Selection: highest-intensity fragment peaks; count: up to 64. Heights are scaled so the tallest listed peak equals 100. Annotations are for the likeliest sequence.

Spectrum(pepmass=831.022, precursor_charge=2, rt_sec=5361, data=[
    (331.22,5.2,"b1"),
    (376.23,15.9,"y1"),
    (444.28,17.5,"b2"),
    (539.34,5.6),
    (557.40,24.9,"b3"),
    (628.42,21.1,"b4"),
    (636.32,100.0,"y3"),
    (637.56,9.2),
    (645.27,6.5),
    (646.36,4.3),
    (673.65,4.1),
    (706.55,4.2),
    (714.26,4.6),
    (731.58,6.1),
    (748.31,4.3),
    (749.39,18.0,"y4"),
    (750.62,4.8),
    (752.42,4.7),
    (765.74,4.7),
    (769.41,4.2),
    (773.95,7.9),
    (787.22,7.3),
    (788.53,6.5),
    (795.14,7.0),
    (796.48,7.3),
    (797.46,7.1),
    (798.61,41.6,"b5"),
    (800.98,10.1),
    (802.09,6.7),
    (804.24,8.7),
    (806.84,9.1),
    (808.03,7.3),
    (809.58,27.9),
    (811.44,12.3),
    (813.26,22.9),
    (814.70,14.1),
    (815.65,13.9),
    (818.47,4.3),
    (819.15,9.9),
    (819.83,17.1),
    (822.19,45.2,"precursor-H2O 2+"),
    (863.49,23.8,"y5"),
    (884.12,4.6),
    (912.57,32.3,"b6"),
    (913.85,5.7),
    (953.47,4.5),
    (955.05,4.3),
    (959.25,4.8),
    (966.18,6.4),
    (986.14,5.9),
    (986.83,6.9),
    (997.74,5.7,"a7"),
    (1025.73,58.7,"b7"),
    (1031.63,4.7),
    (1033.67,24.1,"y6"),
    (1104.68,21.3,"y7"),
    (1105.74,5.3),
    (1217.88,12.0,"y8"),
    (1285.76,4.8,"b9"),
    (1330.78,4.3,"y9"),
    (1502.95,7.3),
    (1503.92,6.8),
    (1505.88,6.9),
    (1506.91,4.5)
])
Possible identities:
  [TMT6plex]-TLLAK[Acetyl]NLPYK[TMT6plex], firm
Formula: C73[13C]8H135N15[15N]2O19; Matched intensity: 57%; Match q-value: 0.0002; Species: Homo sapiens; Precursor neutral mass: 1660.029 Da; Residues whose order the peaks leave open: P8-Y9

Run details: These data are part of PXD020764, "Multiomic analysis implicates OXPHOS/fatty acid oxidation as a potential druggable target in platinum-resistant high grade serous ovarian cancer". Organism(s): Homo sapiens. Enzyme: trypsin. Recorded with CID fragmentation (instrument: Orbitrap Fusion). The fragment scans are low resolution (about ±0.5 m/z).